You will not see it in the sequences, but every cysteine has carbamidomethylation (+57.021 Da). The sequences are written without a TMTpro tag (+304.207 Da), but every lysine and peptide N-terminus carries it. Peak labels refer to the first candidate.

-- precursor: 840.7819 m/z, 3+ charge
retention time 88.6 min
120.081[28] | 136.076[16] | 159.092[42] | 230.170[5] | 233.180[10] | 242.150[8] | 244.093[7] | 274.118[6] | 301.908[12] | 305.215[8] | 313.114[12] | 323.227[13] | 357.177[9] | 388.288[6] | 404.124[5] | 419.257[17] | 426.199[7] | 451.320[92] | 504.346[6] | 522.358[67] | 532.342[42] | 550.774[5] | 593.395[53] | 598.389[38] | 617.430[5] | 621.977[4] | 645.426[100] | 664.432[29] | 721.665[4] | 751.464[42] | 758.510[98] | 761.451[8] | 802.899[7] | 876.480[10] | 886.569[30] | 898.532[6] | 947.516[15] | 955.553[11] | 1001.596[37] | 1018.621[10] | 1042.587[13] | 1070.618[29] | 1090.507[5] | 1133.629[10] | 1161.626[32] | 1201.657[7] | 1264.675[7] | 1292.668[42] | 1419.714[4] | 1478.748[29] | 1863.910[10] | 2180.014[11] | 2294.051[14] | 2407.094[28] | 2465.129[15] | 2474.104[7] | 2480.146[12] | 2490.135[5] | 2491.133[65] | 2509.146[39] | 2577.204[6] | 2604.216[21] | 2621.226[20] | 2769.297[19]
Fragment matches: y1 = 451.320, y2 = 522.358, y3 = 593.395, y4 = 664.432, y5 = 751.464, y6 = 898.532, y7 = 955.553, y8 = 1042.587, b1 = 419.257, b2 = 532.342, b3 = 645.426, b4 = 758.510, b5 = 886.569, b6 = 1001.596, b7 = 1161.626, b8 = 1292.668, b9 = 1478.748, a2 = 504.346, a3 = 617.430, a7 = 1133.629, a8 = 1264.675, internal IQ = 242.150, internal QD = 244.093, internal WS = 274.118, internal IQD = 357.177, internal QDC = 404.124, imm(F) = 120.081, imm(W) = 159.092, tag ion = 305.215
Best candidate: NIIIQDCMWSGFSAAAK
Reliability: 99%
Elemental formula: C100[13C]14H180N24[15N]4O31S2
Theoretical neutral mass: 2519.3162 Da
Precursor mass error: +3.0 ppm
Neutral mass: 2519.324 Da
Residues the ladder does not order: none

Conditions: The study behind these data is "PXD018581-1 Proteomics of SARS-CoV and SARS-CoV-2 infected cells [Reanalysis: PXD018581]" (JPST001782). Enzyme: trypsin. Analysis was carried out on Q Exactive HF-X.